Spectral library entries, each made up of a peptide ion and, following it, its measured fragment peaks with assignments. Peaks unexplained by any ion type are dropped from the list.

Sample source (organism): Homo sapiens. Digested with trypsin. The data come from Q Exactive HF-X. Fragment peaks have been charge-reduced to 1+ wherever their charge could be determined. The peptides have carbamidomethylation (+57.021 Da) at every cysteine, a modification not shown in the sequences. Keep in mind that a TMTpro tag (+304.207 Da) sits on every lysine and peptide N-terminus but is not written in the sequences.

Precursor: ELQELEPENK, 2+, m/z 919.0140
258.109 2 QE internal
305.214 20 tag ion
371.192 2 LQE internal
406.263 8 a1+
434.258 47 b1+
451.321 28 y1+
519.347 5 a2+
547.342 23 b2+
565.365 19 y2+
647.405 6 a3+
675.401 24 b3+
694.408 4 y3+
774.432 3 y4-NH3+
776.450 8 a4+
791.460 100 y4+
804.444 46 b4+
902.491 8 y5-H2O+
1018.576 8 a6+
1029.550 3 b6-NH3+
1033.589 9 y6+
1046.571 60 b6+
1144.618 2 y7-H2O+
1162.629 6 y7+
1273.672 4 y8-NH3+
1290.684 3 y8+
1403.763 3 y9+
Estimated probability: 0.99

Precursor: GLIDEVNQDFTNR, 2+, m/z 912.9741
112.087 8 imm(R-NH3)
120.081 10 imm(F)
158.093 7 y1-NH3+
175.119 40 y1+
272.136 12 y2-NH3+
289.162 6 y2+
305.214 39 tag ion
358.136 7 NQD internal
362.236 22 b1+
390.210 10 y3+
447.326 10 a2+
475.321 29 b2+
520.252 7 y4-NH3+
537.279 100 y4+
588.405 12 b3+
703.432 31 b4+
804.485 6 a5+
832.473 28 b5+
931.541 8 b6+
993.481 8 y8+
1105.500 10 y9-NH3+
1122.518 73 y9+
1288.664 9 b9+
1350.629 12 y11+
Estimated probability: 0.99

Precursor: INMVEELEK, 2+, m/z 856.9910
246.091 11 NM internal
305.214 81 tag ion
345.159 8 NMV internal
358.161 5 VEE internal
390.304 56 a1+
418.299 100 b1+
451.320 96 y1+
504.347 6 a2+
532.342 57 b2+
562.352 8 y2-H2O+
580.363 38 y2+
635.388 28 a3+
663.382 72 b3+
693.448 31 y3+
734.456 18 a4+
762.450 52 b4+
804.479 6 y4-H2O+
822.491 27 y4+
863.498 8 a5+
891.494 51 b5+
933.522 7 y5-H2O+
951.533 37 y5+
992.542 10 a6+
1020.538 63 b6+
1050.602 16 y6+
1105.630 6 a7+
1133.621 31 b7+
1181.642 7 y7+
1262.661 22 b8+
1295.687 23 y8+
1712.975 83 precursor+
Estimated probability: 0.99